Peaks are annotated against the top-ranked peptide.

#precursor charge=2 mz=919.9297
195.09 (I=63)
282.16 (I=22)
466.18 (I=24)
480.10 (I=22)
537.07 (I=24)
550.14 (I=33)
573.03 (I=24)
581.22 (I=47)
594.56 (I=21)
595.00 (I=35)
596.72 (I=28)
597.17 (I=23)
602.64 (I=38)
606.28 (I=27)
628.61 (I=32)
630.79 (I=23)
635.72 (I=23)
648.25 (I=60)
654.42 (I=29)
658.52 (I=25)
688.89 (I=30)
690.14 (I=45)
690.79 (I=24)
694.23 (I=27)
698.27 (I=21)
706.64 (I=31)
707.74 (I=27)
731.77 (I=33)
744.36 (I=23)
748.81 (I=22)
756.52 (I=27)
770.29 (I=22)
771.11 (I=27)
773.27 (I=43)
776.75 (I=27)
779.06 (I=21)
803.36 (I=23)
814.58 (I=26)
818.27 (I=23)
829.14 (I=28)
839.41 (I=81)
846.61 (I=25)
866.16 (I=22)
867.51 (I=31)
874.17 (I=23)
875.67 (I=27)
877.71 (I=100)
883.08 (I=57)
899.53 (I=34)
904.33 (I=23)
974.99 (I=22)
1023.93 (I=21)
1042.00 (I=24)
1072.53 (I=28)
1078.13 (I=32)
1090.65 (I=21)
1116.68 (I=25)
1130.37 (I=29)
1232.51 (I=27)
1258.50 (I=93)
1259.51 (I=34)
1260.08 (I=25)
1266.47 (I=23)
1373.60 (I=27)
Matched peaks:
y5: 648.25
y10: 1258.50
y11 +D: 1373.60
b2 +GH: 195.09
b3 +S: 282.16
b5 +LA: 466.18
b6 +D: 581.22
b9-H2O: 904.33
y10 iso1: 1259.51
Sequences that fit:
  GHSLADPDELRDQEEK 90%
Mods: none; Elemental formula: C75H119N23O31; Monoisotopic mass: 1837.8442 Da; Backbone bonds with an ion: 5 of 15; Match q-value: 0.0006; Protein: Pyruvate dehydrogenase E1 component subunit alpha (pdhA, Q10UV4); Residues: 264-279; Taxon: Trichodesmium erythraeum; Measured neutral mass: 1837.845 Da

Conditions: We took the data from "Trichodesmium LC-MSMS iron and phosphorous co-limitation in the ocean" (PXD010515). Source species: Trichodesmium erythraeum IMS101. The sample: strain: IMS101. Proteins were cut into peptides with trypsin. Instrument used: Orbitrap Fusion. Expect fragment mass errors of up to 0.5 m/z.